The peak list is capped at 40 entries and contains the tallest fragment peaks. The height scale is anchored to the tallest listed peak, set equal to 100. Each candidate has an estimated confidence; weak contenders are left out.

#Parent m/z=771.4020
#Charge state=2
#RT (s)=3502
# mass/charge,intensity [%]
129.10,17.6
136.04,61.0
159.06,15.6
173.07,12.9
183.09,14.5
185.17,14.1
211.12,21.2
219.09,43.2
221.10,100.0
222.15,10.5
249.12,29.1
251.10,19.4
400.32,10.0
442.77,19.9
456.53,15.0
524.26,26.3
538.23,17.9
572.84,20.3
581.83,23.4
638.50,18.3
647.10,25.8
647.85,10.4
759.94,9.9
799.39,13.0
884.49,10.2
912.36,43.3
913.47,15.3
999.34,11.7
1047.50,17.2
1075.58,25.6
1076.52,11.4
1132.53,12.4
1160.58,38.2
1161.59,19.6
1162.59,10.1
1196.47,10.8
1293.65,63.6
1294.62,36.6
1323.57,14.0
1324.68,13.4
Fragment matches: y2+ +SL 219.09; y11+ 1196.47; y12+ +P 1293.65; b2+ +TF 249.12; b10+ 1047.50; b10++ 524.26; b11+ +L 1160.58; b12+ +Y 1323.57; y12-H2O++ 638.50; b7-NH3+ 799.39; a2+ 221.10; imm Y 136.04; b11+ isotope 1161.59; y12+ isotope 1294.62; b12+ isotope 1324.68
Peptide: TFPSVRQSSGLYSL
ID confidence: 85%
Competing matches: n/a
Modifications: none | Formula: C69H108N18O22 | Monoisotopic mass: 1540.7886 Da | Precursor error: +0.6 ppm | Share of listed intensity explained: 55% | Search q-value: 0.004 | Measured neutral mass: 1540.789 Da | Cleavage: one end was not made by the enzyme

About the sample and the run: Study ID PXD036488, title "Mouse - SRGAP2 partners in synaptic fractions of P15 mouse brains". Sample source (organism): Mus musculus. Recorded for this sample: strain: Swiss; material: brain synaptic membrane fraction; time: postnatal day 15; extract: co-immunoprecipitation, on-bead tryptic digest. Digestion: trypsin. These are HCD spectra acquired on Orbitrap Fusion. Low-resolution MS/MS; allow 0.5 m/z on fragment masses.